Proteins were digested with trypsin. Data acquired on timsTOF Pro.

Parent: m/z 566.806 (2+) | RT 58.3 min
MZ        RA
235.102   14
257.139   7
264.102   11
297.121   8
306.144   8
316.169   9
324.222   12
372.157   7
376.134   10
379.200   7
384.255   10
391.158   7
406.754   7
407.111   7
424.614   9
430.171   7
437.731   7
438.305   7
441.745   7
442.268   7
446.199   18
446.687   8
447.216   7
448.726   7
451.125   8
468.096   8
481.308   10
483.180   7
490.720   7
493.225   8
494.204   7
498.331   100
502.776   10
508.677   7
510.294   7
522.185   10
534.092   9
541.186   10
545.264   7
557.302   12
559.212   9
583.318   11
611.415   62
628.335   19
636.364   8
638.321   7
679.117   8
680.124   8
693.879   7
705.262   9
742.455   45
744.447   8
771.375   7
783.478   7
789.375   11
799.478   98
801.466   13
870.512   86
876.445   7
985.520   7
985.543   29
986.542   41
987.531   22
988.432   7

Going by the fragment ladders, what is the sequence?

The precursor m/z of 566.806 at charge 2+ translates to a neutral mass of 1131.597 Da.

Here is the y series, read from the C-terminus and starting from water plus a proton (19.018):
y? 498.331: +479.313 = a stretch that the mass alone does not identify
y? 611.415: +113.084 = L/I
y? 742.455: +131.040 = M
y? 799.478: +57.023 = G
y? 870.512: +71.034 = A
y? 985.543: +115.031 = D
Difference between MH+ and the last y ion: 147.06 = F

b series read N-terminus first; origin at a proton (1.007):
b? 391.158: +390.151 = a stretch that the mass alone does not identify
b? 522.185: +131.027 = M

Putting the steps together: FDAGML[gap 479.313]. This is not a full sequence. L = Leu or Ile.

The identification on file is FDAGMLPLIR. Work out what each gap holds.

The gap of 479.313 is PLIR, calculated 479.322.
Its calculated mass is 1131.611 Da, and the precursor gives 1131.597.

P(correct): 99%
Peak identities: 498.331 (y4), 611.415 (y5), 742.455 (y6), 799.478 (y7), 870.512 (y8), 985.543 (y9), 391.158 (b4), 522.185 (b5), 384.255 (y3-NH3), 481.308 (y4-NH3), 235.102 (a2), 306.144 (a3), 494.204 (a5), 324.222 (int(LPL))